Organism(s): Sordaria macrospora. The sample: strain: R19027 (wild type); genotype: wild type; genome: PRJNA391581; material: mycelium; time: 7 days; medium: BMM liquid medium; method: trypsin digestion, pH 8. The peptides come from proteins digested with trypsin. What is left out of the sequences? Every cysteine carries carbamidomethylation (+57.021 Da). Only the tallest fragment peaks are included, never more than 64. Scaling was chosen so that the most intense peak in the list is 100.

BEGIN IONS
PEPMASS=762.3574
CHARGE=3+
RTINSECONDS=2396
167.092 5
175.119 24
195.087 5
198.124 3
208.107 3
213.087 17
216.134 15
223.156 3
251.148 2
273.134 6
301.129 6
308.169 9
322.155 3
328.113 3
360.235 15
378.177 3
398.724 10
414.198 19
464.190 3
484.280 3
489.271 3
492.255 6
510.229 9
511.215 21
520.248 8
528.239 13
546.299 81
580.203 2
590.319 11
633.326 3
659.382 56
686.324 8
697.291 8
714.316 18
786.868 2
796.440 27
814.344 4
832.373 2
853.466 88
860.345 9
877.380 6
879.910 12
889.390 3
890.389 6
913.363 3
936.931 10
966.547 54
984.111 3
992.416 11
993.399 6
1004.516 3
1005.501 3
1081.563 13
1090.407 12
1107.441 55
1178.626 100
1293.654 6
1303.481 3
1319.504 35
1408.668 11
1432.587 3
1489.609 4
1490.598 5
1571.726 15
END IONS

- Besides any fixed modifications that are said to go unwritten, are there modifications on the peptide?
  Affirmative: cyclisation to pyroglutamate on the N-terminus.

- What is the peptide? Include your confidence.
  [-17.0265]-QSSKNWYDDPDIGHIGEGKR (confidence 0.99)

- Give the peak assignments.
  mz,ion
167.092,int. GH-CO
175.119,y1
195.087,int. GH
198.124,int. SK-H2O
213.087,int. DP
216.134,int. SK
223.156,int. HI-CO
251.148,int. HI
273.134,int. NW-CO
301.129,int. NW
308.169,int. IGH
328.113,int. DDP
360.235,y3
398.724,y7^2
414.198,b4
464.190,int. NWY
489.271,y4
510.229,b5-H2O
511.215,b5-NH3
520.248,int. PDIGH
528.239,b5
546.299,y5
580.203,int. WYDD
659.382,y6
686.324,a6
697.291,b6-NH3
714.316,b6
796.440,y7
853.466,y8
860.345,b7-NH3
877.380,b7
890.389,b16-NH3^2
966.547,y9
992.416,b8
1081.563,y10
1090.407,b9-NH3
1107.441,b9
1178.626,y11
1293.654,y12
1319.504,b11
1408.668,y13
1432.587,b12
1489.609,b13
1571.726,y14

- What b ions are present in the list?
  b4, b5, b6, b7, b8, b9, b11, b12 and b13.

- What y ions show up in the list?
  y1, y3, y4, y5, y6, y7, y8, y9, y10, y11, y12, y13 and y14.

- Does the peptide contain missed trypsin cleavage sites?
  2 (after K4 and K19).

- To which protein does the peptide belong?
  Multicopper oxidase (SMACR_03042, A0A8S8ZTW7), residues 617 to 636.